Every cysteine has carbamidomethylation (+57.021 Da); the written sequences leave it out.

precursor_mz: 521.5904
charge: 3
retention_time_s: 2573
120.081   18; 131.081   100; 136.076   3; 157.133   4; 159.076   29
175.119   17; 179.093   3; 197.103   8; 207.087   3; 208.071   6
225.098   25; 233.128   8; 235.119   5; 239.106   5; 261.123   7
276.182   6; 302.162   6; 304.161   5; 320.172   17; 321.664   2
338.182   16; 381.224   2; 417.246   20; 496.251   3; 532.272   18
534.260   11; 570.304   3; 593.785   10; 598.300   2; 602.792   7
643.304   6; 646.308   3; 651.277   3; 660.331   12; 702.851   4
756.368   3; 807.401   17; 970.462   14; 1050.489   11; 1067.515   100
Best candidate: SALSHPYFQDLER
Assignment confidence: 99%
Elemental formula: C70H103N19O22; Error: -2.0 ppm; Intensity explained: 93%; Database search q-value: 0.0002; Precursor neutral mass: 1561.749 Da; Stretches of unproven order: S1-A2
Interpreted peaks:
  120.08 imm F
  131.08 a2
  136.08 imm Y
  159.08 b2
  175.12 y1
  197.10 int(SH-28)
  207.09 int(SH-18)
  225.10 int(SH)
  233.13 int(PY-28)
  235.12 int(HP)
  261.12 int(PY)
  304.16 y2
  320.17 int(LSH-18)
  321.66 y5-18(2+)
  338.18 int(LSH)
  417.25 y3
  496.25 b5
  532.27 y4
  534.26 y8(2+)
  593.79 y9-18(2+)
  602.79 y9(2+)
  643.30 y5-17
  646.31 y10(2+)
  651.28 int(PYFQD)
  660.33 y5
  702.85 y11(2+)
  756.37 b7
  807.40 y6
  970.46 y7
  1050.49 y8-17
  1067.52 y8

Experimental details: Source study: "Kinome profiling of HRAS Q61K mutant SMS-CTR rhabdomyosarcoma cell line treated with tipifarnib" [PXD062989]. The sample originates from Homo sapiens. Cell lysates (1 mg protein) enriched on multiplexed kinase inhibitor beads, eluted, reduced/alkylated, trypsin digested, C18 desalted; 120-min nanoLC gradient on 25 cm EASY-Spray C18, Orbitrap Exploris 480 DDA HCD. The sample: strain: SMS-CTR; material: rhabdomyosarcoma cell line; genotype: HRAS Q61K mutant; extract: multiplexed kinase inhibitor bead enrichment. The proteins were cleaved with trypsin. Fragmentation mode: HCD.